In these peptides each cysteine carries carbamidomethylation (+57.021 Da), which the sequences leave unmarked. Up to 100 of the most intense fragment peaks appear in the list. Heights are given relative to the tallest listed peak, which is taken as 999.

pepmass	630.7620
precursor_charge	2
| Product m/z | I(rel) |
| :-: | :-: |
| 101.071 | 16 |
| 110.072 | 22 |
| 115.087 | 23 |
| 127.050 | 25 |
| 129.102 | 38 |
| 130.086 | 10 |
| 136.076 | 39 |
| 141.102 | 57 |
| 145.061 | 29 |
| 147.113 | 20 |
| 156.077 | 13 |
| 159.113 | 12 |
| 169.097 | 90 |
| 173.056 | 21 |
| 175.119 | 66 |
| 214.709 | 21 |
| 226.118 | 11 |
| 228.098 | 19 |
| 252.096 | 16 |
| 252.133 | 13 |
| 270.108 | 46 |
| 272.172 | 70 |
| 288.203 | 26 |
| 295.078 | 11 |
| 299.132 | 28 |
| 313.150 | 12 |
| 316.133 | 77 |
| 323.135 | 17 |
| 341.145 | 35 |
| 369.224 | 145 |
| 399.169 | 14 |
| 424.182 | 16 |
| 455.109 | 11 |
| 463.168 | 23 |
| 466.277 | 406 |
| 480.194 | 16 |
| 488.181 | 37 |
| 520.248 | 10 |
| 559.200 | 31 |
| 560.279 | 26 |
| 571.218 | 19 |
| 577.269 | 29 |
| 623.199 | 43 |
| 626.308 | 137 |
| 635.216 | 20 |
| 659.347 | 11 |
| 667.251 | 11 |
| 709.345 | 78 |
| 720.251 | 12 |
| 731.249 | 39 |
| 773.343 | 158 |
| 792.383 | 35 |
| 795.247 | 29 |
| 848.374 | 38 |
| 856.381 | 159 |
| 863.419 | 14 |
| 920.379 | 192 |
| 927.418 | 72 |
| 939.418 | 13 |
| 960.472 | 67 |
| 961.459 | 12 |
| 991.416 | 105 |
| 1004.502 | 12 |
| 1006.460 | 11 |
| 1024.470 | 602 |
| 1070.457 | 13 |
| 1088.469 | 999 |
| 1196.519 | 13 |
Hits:
  GDPAM[Oxidation]M[Oxidation]CPPPR: 99%
Elemental formula: C50H81N15O17S3
Precursor mass error: -0.2 ppm
Matched intensity: 84%
Cleavages seen: 9 of 10
Stretches of unproven order: G1-D2
Marked peaks: 141.102 [int(PA-CO)]; 145.061 [a2]; 169.097 [int(PA)]; 173.056 [b2]; 175.119 [y1]; 252.096 [b3-H2O]; 270.108 [b3]; 272.172 [y2]; 295.078 [int(M[Oxidation]M[Oxidation])]; 313.150 [a4]; 316.133 [int(PAM[Oxidation])]; 323.135 [b4-H2O]; 341.145 [b4]; 369.224 [y3]; 424.182 [b5-CH4SO]; 455.109 [int(M[Oxidation]M[Oxidation]C)]; 463.168 [int(PAM[Oxidation]M[Oxidation])]; 466.277 [y4]; 488.181 [b5]; 571.218 [b6-CH4SO]; 623.199 [int(PAM[Oxidation]M[Oxidation]C)]; 626.308 [y5]; 635.216 [b6]; 709.345 [y6-CH4SO]; 720.251 [int(PAM[Oxidation]M[Oxidation]CP)]; 731.249 [b7-CH4SO]; 773.343 [y6]; 795.247 [b7]; 856.381 [y7-CH4SO]; 920.379 [y7]; 927.418 [y8-CH4SO]; 991.416 [y8]; 1024.470 [y9-CH4SO]; 1088.469 [y9]

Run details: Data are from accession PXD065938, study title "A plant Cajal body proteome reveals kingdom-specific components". Sample organism: Nicotiana benthamiana. Proteins were cut into peptides with trypsin. Multiply charged fragments may be listed at their singly charged m/z, since the data were charge-deconvoluted.